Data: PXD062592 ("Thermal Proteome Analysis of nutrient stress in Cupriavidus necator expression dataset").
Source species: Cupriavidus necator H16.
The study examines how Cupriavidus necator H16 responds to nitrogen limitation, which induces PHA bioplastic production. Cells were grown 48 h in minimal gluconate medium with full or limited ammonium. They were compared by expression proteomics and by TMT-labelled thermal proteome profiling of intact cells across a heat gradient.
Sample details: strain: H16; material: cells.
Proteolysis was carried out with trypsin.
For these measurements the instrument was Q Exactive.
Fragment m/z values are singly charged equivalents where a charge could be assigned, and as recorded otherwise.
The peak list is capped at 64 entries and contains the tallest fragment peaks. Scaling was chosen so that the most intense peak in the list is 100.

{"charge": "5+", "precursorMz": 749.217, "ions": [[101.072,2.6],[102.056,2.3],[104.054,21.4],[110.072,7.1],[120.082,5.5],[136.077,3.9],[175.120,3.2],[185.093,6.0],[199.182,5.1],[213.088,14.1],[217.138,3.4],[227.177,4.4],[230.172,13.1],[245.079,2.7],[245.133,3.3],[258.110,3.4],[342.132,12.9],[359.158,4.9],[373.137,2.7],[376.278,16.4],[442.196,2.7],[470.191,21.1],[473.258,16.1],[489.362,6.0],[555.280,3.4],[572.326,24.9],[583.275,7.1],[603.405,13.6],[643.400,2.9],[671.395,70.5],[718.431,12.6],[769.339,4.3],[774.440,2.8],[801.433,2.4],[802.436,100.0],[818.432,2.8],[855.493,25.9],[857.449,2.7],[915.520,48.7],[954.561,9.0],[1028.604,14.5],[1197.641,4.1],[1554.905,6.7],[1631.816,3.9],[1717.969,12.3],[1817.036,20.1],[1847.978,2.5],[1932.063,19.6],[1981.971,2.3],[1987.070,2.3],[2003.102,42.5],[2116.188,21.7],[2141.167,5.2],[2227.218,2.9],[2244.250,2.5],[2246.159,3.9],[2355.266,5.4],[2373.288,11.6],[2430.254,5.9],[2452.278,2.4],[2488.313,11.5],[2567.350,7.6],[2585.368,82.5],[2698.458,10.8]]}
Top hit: [TMT6plex]-GADVVMILLP[Oxidation]DEQIADVYK[TMT6plex]NEVHDNIK[TMT6plex]
Chance of being right: 90%
Modifications: a TMT 6/10/11-plex tag on the N-terminus, oxidation on P10, a TMT 6/10/11-plex tag on K19 and a TMT 6/10/11-plex tag on K27; Chemical formula: C158[13C]12H276N37[15N]3O51S; Monoisotopic mass: 3741.0267 Da; Intensity explained: 73%; Cleavages seen: 22 of 26
Assignments:
  376.278 y1
  489.362 y2
  603.405 y3
  718.431 y4
  855.493 y5
  954.561 y6
  1197.641 y8
  1554.905 y9
  1717.969 y10
  1817.036 y11
  1932.063 y12
  2003.102 y13
  2116.188 y14
  2244.250 y15
  2373.288 y16
  2488.313 y17
  473.258 b3
  572.326 b4
  671.395 b5
  802.436 b6
  915.520 b7
  1028.604 b8
  2227.218 y15-NH3
  2355.266 y16-H2O
  643.400 a5
  774.440 a6
  199.182 internal IL-CO
  217.138 internal MI-CO
  227.177 internal IL
  245.079 internal DE
  245.133 internal MI
  258.110 internal EQ
  373.137 internal DEQ
  101.072 Imm-Q
  102.056 Imm-E
  104.054 Imm-M
  110.072 Imm-H
  136.077 Imm-Y
  230.172 cleaved tag